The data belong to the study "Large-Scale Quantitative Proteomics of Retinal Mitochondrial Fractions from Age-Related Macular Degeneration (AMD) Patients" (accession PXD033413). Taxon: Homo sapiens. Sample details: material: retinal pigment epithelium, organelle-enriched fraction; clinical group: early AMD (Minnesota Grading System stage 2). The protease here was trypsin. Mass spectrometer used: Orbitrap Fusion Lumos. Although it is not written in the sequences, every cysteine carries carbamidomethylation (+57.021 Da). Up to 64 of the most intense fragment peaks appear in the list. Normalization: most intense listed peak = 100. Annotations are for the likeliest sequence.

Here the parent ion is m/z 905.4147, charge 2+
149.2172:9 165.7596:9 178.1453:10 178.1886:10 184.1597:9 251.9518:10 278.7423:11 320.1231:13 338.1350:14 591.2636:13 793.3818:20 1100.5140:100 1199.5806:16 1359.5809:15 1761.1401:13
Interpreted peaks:
- 320.1231: b3-H2O
- 338.1350: b3
- 591.2636: y6
- 1100.5140: y11
- 1199.5806: y12
Possible identities: {"SYSLCVPVTPDAGCGAR": "90%"}
Mods: only the fixed ones; Chemical formula: C75H120N22O26S2; Precursor mass error: -2.0 ppm; Explained intensity: 58%; Taxon: Homo sapiens; Measured neutral mass: 1808.815 Da; Residues the ladder does not order: S1-S3, L4-C5, P7-D11, A12-R17